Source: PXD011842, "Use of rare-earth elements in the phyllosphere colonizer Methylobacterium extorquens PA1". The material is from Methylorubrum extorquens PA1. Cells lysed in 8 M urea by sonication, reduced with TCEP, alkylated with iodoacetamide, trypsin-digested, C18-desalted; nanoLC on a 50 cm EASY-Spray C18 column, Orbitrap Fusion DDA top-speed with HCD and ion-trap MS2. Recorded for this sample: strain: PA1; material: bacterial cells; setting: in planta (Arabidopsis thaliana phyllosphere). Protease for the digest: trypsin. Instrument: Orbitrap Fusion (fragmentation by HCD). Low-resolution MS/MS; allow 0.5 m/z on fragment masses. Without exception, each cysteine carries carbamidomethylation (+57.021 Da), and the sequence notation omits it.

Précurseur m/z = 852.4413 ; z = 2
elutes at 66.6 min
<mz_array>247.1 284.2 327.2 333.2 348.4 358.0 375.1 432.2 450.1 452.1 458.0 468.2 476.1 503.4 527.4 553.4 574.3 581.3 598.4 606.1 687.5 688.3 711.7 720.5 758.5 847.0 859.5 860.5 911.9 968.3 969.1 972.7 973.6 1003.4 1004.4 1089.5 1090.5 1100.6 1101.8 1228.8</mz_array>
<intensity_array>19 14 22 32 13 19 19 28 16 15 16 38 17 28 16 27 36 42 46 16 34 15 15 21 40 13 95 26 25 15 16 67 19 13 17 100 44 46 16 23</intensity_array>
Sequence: MDQTQQLTALAAVSAR
Est. probability: 0.99
Alternatives: -
Formula: C70H122N22O25S
Calculated mass: 1702.8672 Da
Precursor error: +0.5 ppm
Bond coverage: 12 of 15
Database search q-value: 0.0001
Protein: Uncharacterized protein (BK022_04880, A0A1S1P8M5)
Species: Methylorubrum extorquens
Precursor neutral mass: 1702.868 Da
Residues the ladder does not order: M1-D2, S14-R16
Ion assignments: 247.1 is b2; 333.2 is y3; 358.0 is b3-NH3; 375.1 is b3; 432.2 is y4; 476.1 is b4; 503.4 is y5; 574.3 is y6; 606.1 is y12-H2O++; 687.5 is y7; 688.3 is y7 isotope; 720.5 is y14-H2O++; 758.5 is y8; 859.5 is y9; 860.5 is y9 isotope; 972.7 is y10; 973.6 is y10 isotope; 1100.6 is y11; 1101.8 is y11 isotope; 1228.8 is y12